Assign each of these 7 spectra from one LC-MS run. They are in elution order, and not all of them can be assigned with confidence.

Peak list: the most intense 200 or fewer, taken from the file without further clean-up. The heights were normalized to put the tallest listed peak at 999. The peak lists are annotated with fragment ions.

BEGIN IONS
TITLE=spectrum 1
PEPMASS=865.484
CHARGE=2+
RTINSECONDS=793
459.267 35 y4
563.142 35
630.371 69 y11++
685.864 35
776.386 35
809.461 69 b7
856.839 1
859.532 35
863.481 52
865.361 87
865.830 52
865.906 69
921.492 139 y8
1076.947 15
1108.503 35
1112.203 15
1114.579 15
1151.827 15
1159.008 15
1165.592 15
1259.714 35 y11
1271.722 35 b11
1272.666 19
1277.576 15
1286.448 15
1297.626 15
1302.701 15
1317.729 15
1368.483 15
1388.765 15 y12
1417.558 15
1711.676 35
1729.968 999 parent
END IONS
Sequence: LVEEPLKPLHDGQVR - good, 90%
PTMs: none
Matched intensity: 67%
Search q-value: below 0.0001

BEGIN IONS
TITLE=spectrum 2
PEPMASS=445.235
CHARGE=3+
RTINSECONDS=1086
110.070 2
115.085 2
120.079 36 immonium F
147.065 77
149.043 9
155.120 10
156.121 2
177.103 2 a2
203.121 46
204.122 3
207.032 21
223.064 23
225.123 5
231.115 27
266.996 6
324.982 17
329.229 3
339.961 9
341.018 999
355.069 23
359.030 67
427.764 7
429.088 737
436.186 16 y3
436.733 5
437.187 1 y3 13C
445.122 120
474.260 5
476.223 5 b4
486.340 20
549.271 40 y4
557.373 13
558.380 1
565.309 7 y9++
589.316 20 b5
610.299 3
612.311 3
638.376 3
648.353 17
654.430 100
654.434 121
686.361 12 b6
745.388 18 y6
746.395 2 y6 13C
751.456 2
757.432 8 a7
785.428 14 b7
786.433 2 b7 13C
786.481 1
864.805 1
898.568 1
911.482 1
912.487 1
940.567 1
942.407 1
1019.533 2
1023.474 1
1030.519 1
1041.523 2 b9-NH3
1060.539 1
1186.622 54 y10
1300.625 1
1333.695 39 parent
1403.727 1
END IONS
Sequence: FGDRLPVIC(+57.02)EK - good, 90%
PTMs: carbamidomethylation on C9
Matched intensity: 10%
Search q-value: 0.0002

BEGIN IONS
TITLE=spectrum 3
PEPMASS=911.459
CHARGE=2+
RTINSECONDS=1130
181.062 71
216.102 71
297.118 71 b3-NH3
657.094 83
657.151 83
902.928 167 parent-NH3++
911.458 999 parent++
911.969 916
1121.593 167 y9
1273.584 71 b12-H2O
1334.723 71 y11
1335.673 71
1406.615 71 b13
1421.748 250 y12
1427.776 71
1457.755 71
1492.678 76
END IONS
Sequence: NQASSNVENTVFDIKR - good, 90%
PTMs: none
Matched intensity: 55%
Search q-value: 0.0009

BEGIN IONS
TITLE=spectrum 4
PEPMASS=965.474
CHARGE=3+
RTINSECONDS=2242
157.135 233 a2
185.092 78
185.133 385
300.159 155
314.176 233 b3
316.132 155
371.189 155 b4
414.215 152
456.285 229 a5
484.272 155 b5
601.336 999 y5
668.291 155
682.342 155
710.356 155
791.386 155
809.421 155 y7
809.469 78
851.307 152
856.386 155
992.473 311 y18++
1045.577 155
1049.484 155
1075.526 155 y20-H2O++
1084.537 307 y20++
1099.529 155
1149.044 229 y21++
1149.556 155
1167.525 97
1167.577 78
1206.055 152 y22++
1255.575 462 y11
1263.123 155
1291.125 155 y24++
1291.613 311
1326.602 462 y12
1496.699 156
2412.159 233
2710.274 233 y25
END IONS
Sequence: AIEGLNEAIETLNSLASDDEAHPPYPK - good, 90%
PTMs: none
Matched intensity: 56%
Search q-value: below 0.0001

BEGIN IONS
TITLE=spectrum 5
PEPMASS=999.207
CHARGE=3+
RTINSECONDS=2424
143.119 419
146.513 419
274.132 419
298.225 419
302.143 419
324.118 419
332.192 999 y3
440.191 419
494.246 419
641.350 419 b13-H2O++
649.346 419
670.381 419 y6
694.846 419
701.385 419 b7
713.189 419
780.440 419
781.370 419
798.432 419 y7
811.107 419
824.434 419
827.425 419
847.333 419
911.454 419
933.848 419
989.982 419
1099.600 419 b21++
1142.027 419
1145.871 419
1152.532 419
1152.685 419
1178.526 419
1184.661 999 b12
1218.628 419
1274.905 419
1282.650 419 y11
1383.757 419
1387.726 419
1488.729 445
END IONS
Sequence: RATIGTTLADALDSLITDQQIQPQLANK - tentative, 60%; alternatively another sequence or form - tentative, 40%

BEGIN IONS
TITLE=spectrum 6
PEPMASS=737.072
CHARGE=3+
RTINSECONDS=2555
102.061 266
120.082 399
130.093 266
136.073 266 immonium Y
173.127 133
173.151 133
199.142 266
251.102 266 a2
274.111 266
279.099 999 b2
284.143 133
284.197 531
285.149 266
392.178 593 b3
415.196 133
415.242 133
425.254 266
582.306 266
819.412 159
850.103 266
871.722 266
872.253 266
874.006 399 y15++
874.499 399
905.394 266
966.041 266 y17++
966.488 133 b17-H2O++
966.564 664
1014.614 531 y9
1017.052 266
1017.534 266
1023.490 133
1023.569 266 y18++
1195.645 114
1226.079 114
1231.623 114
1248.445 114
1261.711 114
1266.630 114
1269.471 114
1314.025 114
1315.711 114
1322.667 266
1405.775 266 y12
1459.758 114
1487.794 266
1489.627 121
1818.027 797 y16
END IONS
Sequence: YDIADLIDLYKGDELIVKL - good, 90%
PTMs: none
Matched intensity: 37%
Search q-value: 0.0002

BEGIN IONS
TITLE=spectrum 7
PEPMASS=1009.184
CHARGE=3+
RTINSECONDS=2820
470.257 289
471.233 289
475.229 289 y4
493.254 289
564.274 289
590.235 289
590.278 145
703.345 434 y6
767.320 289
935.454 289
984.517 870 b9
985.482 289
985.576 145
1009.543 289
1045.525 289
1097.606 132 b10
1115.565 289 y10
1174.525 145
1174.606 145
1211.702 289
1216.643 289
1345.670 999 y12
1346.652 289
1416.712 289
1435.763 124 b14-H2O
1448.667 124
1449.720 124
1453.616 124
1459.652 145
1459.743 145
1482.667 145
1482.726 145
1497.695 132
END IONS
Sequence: NRDSVVEALILADGNIETALDILDNDAR - tentative, 60%; alternatively another sequence or form - tentative, 40%

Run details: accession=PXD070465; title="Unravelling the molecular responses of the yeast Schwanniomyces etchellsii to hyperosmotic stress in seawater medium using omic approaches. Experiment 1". The sample: organism: Schwanniomyces etchellsii; strain: CECT 11406; material: yeast cells. Peptides were produced with trypsin as the protease. MS instrument: TripleTOF 6600+.